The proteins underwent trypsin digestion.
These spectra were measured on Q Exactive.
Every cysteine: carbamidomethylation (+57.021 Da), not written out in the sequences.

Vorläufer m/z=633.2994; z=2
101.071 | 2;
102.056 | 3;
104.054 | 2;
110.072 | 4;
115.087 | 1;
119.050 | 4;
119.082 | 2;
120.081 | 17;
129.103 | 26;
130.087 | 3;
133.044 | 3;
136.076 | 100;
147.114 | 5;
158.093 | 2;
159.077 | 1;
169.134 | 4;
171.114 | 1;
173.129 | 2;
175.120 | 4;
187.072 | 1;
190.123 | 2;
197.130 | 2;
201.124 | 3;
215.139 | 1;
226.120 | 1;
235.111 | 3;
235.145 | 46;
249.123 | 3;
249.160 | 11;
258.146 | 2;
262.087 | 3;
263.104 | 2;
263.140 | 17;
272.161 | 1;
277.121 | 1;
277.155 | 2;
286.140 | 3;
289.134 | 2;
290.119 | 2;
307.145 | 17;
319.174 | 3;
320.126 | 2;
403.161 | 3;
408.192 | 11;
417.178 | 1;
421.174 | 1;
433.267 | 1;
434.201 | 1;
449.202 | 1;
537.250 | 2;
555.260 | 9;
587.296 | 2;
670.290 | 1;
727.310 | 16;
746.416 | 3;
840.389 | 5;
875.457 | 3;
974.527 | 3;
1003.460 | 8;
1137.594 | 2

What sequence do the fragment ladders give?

The precursor's neutral mass is 1264.584 Da, given m/z 633.2994 and charge 2+.

y series from the C-terminal end, starting value H2O + H+ (19.018):
y1 147.114: +128.096 = K
y2 307.145: +160.031 = C(+57.02)
y3 408.192: +101.047 = T
y4 555.260: +147.068 = F
y5 670.290: +115.030 = D
y6 727.310: +57.020 = G
y7 840.389: +113.079 = L/I
y8 1003.460: +163.071 = Y
End of the y ladder to MH+: 262.13 = a gap, perhaps V + Y

Putting the steps together: [262.13 Da]YLGDFTCK. This is not a full sequence. L = Leu or Ile.

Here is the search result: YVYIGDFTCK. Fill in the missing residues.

- YV: calculated 262.132, observed 262.13
Total: 1264.580 Da calculated, 1264.584 Da from the precursor.

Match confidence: 99%
Fragment matches: 147.11 y1 | 307.15 y2 | 408.19 y3 | 555.26 y4 | 670.29 y5 | 727.31 y6 | 840.39 y7 | 1003.46 y8 | 263.14 b2 | 129.10 y1-H2O | 130.09 y1-NH3 | 289.13 y2-H2O | 290.12 y2-NH3 | 537.25 y4-H2O | 235.15 a2 | 171.11 internal-IG | 235.11 internal-DF-CO | 249.12 internal-FT | 249.16 internal-YI-CO | 262.09 internal-TC | 263.10 internal-DF | 277.16 internal-YI | 286.14 internal-IGD | 320.13 internal-GDF | 421.17 internal-GDFT | 449.20 internal-YIGD | 120.08 F immonium | 133.04 C(cam) immonium | 136.08 Y immonium
Probable co-eluting peptide: VKDFATVYVEAIKDSGR, 3+, precursor 633.34. Ions: 175.12 y1 | 319.17 y3 | 434.20 y4 | 746.42 y7 | 875.46 y8 | 974.53 y9 | 1137.59 y10